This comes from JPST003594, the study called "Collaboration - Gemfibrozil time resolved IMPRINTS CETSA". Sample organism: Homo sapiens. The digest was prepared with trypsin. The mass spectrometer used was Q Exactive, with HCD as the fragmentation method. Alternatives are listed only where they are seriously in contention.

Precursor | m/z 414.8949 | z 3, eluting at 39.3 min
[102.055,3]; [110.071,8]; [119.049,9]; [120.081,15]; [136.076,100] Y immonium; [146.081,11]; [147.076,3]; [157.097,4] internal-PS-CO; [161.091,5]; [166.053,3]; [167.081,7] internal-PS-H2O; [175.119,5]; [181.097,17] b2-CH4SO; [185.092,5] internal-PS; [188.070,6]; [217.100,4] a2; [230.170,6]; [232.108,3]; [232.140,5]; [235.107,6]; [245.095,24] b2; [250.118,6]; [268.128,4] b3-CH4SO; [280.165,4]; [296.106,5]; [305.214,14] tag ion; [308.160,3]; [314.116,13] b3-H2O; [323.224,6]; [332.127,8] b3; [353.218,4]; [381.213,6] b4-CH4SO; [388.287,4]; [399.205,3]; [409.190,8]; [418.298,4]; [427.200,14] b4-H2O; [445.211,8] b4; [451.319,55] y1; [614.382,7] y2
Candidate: M[Oxidation]PSLPSYK[TMTpro]
Assignment confidence: 98%
Competing matches: -
PTMs: oxidation on M1 and a TMTpro tag on K8
Molecular formula: C50[13C]7H92N10[15N]2O16S
Theoretical neutral mass: 1241.6651 Da
Precursor error: -1.8 ppm
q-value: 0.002
Protein match: Transketolase (TKT, P29401)
Precursor neutral mass: 1241.663 Da